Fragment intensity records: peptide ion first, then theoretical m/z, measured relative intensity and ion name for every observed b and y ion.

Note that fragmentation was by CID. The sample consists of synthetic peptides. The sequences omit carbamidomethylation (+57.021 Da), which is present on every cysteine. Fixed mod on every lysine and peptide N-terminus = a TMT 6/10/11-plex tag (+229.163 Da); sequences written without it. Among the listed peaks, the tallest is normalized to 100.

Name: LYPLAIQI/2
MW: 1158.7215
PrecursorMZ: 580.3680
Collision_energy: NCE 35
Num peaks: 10
260.160 30 y2
373.245 12 y3
444.282 3 y4
506.318 15 b2
557.366 5 y5
654.419 10 y6
716.454 12 b4
787.492 100 b5
900.576 97 b6
1028.634 3 b7

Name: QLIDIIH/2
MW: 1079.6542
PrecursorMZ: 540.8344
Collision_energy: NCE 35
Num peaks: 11
156.077 16 y1
269.161 10 y2
358.229 3 b1
382.245 14 y3
471.313 5 b2
497.272 8 y4
584.397 6 b3
699.424 48 b4
723.440 1 y6
812.508 49 b5
925.592 100 b6

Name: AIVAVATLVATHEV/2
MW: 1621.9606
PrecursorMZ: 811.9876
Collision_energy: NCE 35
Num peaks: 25
301.207 2 b1
384.188 7 y3
384.716 1 y7++
414.291 4 b2
485.235 9 y4
513.360 5 b3
556.273 7 y5
584.397 8 b4
655.341 5 y6
683.465 11 b5
688.927 9 b12++
753.448 100 b13++
754.502 14 b6
768.425 3 y7
855.550 10 b7
869.473 2 y8
940.510 4 y9
968.634 6 b8
1039.578 3 y10
1067.703 23 b9
1110.615 3 y11
1138.740 14 b10
1209.684 3 y12
1239.787 6 b11
1322.768 2 y13

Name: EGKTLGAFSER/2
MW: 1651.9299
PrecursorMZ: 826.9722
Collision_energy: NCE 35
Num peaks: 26
359.213 9 b1
391.194 2 y3
416.234 1 b2
494.316 2 b5++
522.826 6 b6++
538.262 3 y4
558.345 12 b7++
609.299 3 y5
619.359 5 y9++
631.879 12 b8++
647.869 100 y10++
666.321 13 y6
675.395 9 b9++
739.916 23 b10++
773.492 26 b3
779.405 10 y7
874.540 4 b4
880.452 9 y8
987.624 9 b5
1044.645 3 b6
1115.682 6 b7
1237.710 3 y9
1262.751 4 b8
1294.732 16 y10
1349.783 4 b9
1478.826 41 b10

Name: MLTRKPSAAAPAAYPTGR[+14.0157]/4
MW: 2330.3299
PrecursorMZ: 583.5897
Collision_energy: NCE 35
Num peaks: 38
189.135 2 y1
222.632 10 y4++
246.156 2 y2
304.164 6 y5++
347.204 8 y3
363.572 2 b5+++
375.201 3 y7++
423.727 20 y8++
424.934 2 b7+++
444.257 100 y4
448.613 2 b8+++
459.246 2 y9++
472.292 5 b9+++
474.295 1 b2
495.971 38 b10+++
528.322 29 b11+++
544.854 2 b5++
552.001 41 b12+++
573.799 2 y12++
575.342 11 b3
575.680 99 b13+++
607.320 26 y5
620.021 1 y16+++
630.034 73 b14+++
636.897 1 b7++
657.716 2 y17+++
672.415 3 b8++
678.357 22 y6
696.068 4 b16+++
707.934 18 b9++
715.075 1 b17+++
743.452 68 b10++
749.394 11 y7
791.979 1 b11++
827.497 32 b12++
846.447 10 y8
863.016 94 b13++
944.548 25 b14++

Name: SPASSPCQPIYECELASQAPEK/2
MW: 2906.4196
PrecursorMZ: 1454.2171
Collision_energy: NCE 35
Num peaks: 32
485.292 9 b3
505.318 3 y2
572.324 17 b4
602.371 100 y3
659.356 37 b5
673.408 48 y4
756.409 1 b6
801.467 12 y5
888.499 61 y6
916.440 13 b7
932.472 1 y14++
959.536 33 y7
1044.498 66 b8
1072.620 22 y8
1125.043 4 y17++
1141.551 4 b9
1168.559 3 y18++
1201.663 11 y9
1247.593 1 y20++
1254.635 34 b10
1296.120 30 y21++
1361.693 33 y10
1417.698 16 b11
1490.736 18 y11
1546.741 23 b12
1653.799 34 y12
1706.772 5 b13
1766.883 4 y13
1835.814 11 b14
1863.936 49 y14
1948.898 12 b15
1991.995 6 y15